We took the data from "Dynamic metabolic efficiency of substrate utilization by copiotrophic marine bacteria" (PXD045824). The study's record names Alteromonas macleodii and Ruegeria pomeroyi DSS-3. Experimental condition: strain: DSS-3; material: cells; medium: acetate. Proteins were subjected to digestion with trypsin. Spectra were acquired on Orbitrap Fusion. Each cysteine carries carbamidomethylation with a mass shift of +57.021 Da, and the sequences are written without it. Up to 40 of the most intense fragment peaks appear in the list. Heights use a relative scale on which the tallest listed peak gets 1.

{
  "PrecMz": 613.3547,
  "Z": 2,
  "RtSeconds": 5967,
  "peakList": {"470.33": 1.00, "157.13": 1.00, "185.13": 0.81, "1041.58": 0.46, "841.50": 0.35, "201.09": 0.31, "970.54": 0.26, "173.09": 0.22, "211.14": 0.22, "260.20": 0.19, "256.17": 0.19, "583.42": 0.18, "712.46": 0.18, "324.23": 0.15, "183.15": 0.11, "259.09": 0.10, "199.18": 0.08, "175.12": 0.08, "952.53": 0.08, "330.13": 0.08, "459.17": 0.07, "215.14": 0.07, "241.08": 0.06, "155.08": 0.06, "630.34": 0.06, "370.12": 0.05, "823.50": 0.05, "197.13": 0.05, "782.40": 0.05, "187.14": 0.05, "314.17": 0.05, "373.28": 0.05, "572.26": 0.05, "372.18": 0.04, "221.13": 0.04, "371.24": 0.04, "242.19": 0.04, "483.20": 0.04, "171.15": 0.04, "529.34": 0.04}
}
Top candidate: ALAEEELPLLK
Confidence: 99%
Also possible: none
PTMs: none
Molecular formula: C56H96N12O18
Monoisotopic mass: 1224.6966 Da
Precursor mass error: -1.4 ppm
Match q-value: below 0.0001
Protein match: Peptide chain release factor 1 (prfA, Q5LQM7)
Location: 71-81
Organism: Ruegeria pomeroyi
Residues the ladder does not order: A1-L2, L10-K11
Fragment assignments:
260.20: y2 +LK
373.28: y3 +L
470.33: y4 +P
583.42: y5 +L
712.46: y6 +E
841.50: y7 +E
970.54: y8 +E
1041.58: y9 +A
185.13: b2 +AL
256.17: b3 +A
242.19: y2-H2O
823.50: y7-H2O
952.53: y8-H2O
157.13: a2
173.09: internal AE-CO
183.15: internal LP-CO
201.09: internal AE
211.14: internal LP
241.08: internal EE-H2O
259.09: internal EE
314.17: internal LAE
324.23: internal LPL
330.13: internal AEE
372.18: internal EEL
459.17: internal AEEE